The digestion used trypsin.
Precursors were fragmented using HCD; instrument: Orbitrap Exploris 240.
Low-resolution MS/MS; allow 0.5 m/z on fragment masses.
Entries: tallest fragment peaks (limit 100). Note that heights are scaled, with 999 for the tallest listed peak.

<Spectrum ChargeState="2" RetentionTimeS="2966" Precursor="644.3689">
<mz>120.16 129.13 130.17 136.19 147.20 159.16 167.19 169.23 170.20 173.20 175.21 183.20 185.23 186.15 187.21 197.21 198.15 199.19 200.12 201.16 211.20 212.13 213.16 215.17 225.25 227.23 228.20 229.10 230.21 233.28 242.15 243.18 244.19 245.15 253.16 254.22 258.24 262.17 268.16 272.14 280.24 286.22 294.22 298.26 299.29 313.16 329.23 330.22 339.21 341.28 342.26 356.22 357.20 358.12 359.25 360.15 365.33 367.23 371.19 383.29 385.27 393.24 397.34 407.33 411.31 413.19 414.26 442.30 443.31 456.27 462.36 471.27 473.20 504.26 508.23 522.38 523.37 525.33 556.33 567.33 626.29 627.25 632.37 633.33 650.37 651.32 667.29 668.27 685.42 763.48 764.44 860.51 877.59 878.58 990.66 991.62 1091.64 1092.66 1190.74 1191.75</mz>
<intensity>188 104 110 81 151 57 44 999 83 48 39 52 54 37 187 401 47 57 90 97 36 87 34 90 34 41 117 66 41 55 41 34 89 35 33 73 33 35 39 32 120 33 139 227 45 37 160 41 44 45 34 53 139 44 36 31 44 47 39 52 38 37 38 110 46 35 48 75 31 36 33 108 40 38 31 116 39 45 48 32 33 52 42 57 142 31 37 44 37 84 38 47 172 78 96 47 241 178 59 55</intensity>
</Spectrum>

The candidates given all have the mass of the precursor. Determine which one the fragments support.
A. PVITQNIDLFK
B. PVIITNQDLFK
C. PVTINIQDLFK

The answer is C. The matched b and y ions number 9 for A, 9 for B and 14 for C.

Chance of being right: 0.99
Identified fragments: a2 (169.23), b2 (197.21), y9 (1091.64), b3 (298.26), Imm-F (120.16), y9 isotope (1092.66), y7 (877.59), y1 (147.20), y5 (650.37), y2 (294.22), b3-H2O (280.24), y4 (522.38), y1-NH3 (130.17), y3 (407.33), y1-H2O (129.13), y8 (990.66), y6 (763.48), y7 isotope (878.58), y10 (1190.74), y10 isotope (1191.75), a4 (383.29), y7-NH3 (860.51), y8 isotope (991.62), b4 (411.31), b5 (525.33), y5-H2O (632.37), y4 isotope (523.37), y6 isotope (764.44), b4-H2O (393.24), y5 isotope (651.32)